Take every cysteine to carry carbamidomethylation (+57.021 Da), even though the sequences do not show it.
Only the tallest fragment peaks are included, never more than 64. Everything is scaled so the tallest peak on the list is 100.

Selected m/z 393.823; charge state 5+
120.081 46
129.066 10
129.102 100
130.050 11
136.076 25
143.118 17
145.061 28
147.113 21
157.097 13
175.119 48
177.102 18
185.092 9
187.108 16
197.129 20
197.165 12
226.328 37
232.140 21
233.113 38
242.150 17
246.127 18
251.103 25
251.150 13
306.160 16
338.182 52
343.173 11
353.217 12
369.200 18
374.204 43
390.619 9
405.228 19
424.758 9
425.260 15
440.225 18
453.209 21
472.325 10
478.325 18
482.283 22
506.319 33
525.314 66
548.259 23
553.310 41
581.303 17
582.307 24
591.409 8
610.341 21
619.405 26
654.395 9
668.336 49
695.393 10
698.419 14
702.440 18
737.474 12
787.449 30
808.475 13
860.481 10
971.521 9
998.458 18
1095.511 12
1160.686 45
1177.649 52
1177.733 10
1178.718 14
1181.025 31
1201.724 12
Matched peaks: 175.119 y1+ | 232.140 y2+ | 369.200 y3+ | 374.204 y6++ | 424.758 b7++ | 478.325 a4+ | 482.283 y4+ | 506.319 b4+ | 553.310 b9++ | 591.409 a5+ | 610.341 y5+ | 619.405 b5+ | 702.440 b6-H2O+ | 860.481 y7+ | 971.521 y8-NH3+
Hits:
#1 HRLVLTQEQLHQLHGR: 0.99
Chemical formula: C85H141N31O23
Calculated monoisotopic mass: 1964.0817 Da
Bonds covered: 10 of 15
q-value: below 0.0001
Precursor neutral mass: 1964.079 Da
Stretches of unproven order: H1-V4, T6-Q7, E8-Q9

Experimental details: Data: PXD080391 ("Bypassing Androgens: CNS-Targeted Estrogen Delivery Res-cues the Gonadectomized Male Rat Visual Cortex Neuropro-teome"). Taxon: Rattus norvegicus. Digestion enzyme: trypsin. The measurements were made on Orbitrap Exploris 480.